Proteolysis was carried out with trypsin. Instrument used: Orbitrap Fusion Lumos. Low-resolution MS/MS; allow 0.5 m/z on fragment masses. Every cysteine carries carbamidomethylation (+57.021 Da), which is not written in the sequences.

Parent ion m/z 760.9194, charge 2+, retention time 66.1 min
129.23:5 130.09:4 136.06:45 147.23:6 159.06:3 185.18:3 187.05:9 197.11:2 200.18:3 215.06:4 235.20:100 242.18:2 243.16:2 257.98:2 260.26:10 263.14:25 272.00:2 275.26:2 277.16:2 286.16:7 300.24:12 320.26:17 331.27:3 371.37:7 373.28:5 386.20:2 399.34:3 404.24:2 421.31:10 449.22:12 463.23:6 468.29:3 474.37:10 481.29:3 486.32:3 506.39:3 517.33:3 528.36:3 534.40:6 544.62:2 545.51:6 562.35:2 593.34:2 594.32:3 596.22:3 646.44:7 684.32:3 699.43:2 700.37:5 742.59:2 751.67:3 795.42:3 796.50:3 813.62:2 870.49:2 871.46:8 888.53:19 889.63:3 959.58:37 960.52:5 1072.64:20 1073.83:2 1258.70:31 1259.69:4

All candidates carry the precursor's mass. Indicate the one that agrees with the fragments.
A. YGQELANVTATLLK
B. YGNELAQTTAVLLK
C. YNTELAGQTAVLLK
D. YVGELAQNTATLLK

Best fit: D

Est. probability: 0.99
Fragment matches: y1 at 147.23, y2 at 260.26, y3 at 373.28, y4 at 474.37, y5 at 545.51, y6 at 646.44, y8 at 888.53, y9 at 959.58, y10 at 1072.64, y12 at 1258.70, b2 at 263.14, b3 at 320.26, b4 at 449.22, b5 at 562.35, y2-H2O at 242.18, y2-NH3 at 243.16, y5-NH3 at 528.36, y8-H2O at 870.49, y8-NH3 at 871.46, a2 at 235.20, a4 at 421.31, a5 at 534.40, y8 M+1 at 889.63, y9 M+1 at 960.52, y10 M+1 at 1073.83, y12 M+1 at 1259.69